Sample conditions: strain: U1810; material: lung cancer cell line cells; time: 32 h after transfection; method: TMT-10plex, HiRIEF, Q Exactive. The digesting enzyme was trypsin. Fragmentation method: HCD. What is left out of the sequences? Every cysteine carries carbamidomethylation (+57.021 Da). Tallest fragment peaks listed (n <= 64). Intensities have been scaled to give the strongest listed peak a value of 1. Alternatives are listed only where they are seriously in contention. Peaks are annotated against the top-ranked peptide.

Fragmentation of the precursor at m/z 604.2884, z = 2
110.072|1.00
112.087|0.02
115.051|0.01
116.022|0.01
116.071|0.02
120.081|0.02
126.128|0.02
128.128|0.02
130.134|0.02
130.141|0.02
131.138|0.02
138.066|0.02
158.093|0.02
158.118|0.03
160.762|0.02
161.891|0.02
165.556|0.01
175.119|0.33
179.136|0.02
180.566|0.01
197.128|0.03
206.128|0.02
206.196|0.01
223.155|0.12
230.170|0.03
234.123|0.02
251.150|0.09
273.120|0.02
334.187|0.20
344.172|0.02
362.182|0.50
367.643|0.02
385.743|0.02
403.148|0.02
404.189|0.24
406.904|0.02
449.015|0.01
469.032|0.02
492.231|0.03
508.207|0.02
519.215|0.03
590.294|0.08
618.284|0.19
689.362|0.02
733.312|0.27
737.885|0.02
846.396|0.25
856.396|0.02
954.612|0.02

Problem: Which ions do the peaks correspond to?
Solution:
| m/z | ion |
|---|---|
| 175.119 | y1 +R |
| 404.189 | y3 +ND |
| 519.215 | y4 +D |
| 618.284 | y5 +V |
| 733.312 | y6 +D |
| 846.396 | y7 +L |
| 492.231 | y8 2+ +H |
| 362.182 | b3 +(-17.03)-QIH |
| 590.294 | b5 +LD |
| 689.362 | b6 +V |
| 158.093 | y1-NH3 |
| 273.120 | y2-NH3 |
| 344.172 | b3-H2O |
| 197.128 | a2 |
| 334.187 | a3 |
| 223.155 | int. IH-CO |
| 251.150 | int. IH |
| 110.072 | H immonium |
| 112.087 | R-NH3 immonium |

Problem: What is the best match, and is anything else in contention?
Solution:
1) (-17.03)-QIHLDVDNDR: high, 99%

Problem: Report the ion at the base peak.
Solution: That peak, m/z 110.072, is H immonium: the immonium ion of histidine.